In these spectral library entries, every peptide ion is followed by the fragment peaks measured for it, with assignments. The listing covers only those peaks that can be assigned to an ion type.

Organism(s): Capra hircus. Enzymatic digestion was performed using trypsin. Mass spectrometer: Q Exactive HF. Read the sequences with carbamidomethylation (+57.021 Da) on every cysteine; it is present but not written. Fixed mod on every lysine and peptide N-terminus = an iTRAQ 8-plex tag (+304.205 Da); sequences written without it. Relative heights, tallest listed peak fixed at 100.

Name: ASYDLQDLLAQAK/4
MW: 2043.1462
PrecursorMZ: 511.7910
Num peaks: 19
101.071 41 imm(Q)
136.076 97 imm(Y)
200.103 11 AQ internal
201.124 36 DL-CO internal
229.119 24 DL internal
244.092 35 QD internal
305.209 23 intact tag
357.176 33 DLQ internal
376.246 64 b1
445.266 29 b2-H2O
451.315 73 y1
463.277 44 b2
522.351 53 y2
626.343 14 b3
633.380 21 y3-NH3
721.449 21 y4
741.367 100 b4
854.451 17 b5
1097.533 30 b7
P(correct): 0.99

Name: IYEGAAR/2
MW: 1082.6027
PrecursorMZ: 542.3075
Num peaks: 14
112.087 13 imm(R-NH3)
136.076 65 imm(Y)
158.092 41 y1-NH3
175.119 100 y1
229.130 34 y2-NH3
350.135 19 YEG internal
357.186 16 y4-NH3
374.215 90 y4
418.293 60 b1
503.257 41 y5
581.356 18 b2
649.294 12 y6-NH3
666.320 78 y6
767.419 23 b4
P(correct): 0.99

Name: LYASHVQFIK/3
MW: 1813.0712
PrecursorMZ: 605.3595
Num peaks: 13
101.071 9 imm(Q)
110.071 100 imm(H)
136.076 12 imm(Y)
305.209 17 intact tag
418.294 23 b1
429.740 7 b5-H2O 2+
438.746 12 b5 2+
451.315 34 y1
564.398 8 y2
581.356 10 b2
652.391 12 b3
721.412 10 b4-H2O
739.427 20 b4
P(correct): 0.99

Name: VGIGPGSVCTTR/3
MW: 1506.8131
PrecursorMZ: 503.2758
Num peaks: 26
127.087 29 GP-CO internal
133.043 8 imm(C(cam))
155.082 22 GP internal
158.092 6 y1-NH3
175.119 19 y1
212.103 6 GPG internal
224.103 7 PGS-H2O internal
242.114 6 PGS internal
259.140 6 y2-NH3
276.167 6 y2
376.283 9 a1
377.215 8 y3
404.277 41 b1
439.214 6 y8 2+
461.299 100 b2
520.221 6 y4-NH3
537.245 32 y4
546.388 12 a3
574.383 12 b3
631.406 19 b4
636.314 16 y5
723.346 22 y6
762.356 8 y7-H2O
780.367 59 y7
877.420 17 y8
934.440 13 y9
P(correct): 0.99

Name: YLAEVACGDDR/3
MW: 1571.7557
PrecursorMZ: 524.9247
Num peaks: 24
102.055 43 imm(E)
112.087 7 imm(R-NH3)
133.043 19 imm(C(cam))
136.076 23 imm(Y)
158.093 9 y1-NH3
175.119 54 y1
201.086 13 AE internal
273.119 10 y2-NH3
290.146 67 y2
333.086 7 CGD internal
440.277 22 a1
448.113 7 CGDD internal
462.194 24 y4
468.272 100 b1
553.360 12 a2
581.356 64 b2
605.197 9 y5-NH3
622.224 34 y5
624.398 6 a3
652.394 50 b3
693.262 50 y6
753.442 9 a4
781.434 44 b4
792.335 18 y7
P(correct): 0.99